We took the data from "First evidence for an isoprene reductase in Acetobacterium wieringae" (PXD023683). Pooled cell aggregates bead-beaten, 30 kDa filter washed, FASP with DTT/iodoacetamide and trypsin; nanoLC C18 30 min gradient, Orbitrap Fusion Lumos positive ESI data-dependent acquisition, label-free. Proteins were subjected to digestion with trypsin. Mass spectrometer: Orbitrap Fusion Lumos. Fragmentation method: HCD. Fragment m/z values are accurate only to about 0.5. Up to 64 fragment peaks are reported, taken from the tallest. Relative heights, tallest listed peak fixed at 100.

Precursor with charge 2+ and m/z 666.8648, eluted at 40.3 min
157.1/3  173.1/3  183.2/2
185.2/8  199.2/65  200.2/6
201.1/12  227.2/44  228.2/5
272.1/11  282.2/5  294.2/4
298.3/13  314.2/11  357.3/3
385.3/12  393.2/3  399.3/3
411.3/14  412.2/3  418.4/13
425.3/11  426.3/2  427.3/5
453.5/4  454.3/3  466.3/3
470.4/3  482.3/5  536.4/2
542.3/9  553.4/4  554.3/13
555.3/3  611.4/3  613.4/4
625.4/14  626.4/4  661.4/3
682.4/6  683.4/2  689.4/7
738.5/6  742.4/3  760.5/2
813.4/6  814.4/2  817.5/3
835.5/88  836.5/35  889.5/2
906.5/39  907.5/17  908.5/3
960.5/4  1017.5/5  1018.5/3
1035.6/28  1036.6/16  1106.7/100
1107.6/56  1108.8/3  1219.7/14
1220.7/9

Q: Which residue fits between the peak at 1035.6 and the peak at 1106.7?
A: Gap of 71.1 observed, consistent with residue mass 71.0 for alanine (A).

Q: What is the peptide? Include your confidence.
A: ILAEAPLAEMFK
Confidence: 99%

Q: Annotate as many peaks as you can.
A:
  199.2 a2
  227.2 b2
  294.2 y2
  298.3 b3
  399.3 a4
  418.4 y7^2
  425.3 y3
  426.3 y3+i
  427.3 b4
  470.4 a5
  536.4 y4-H2O
  554.3 y4
  555.3 y4+i
  625.4 y5
  626.4 y5+i
  738.5 y6
  817.5 y7-H2O
  835.5 y7
  836.5 y7+i
  889.5 y8-NH3
  906.5 y8
  907.5 y8+i
  1017.5 y9-H2O
  1035.6 y9
  1036.6 y9+i
  1106.7 y10
  1107.6 y10+i
  1219.7 y11
  1220.7 y11+i

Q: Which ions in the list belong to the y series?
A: y2, y3, y4, y5, y6, y7, y8, y9, y10 and y11.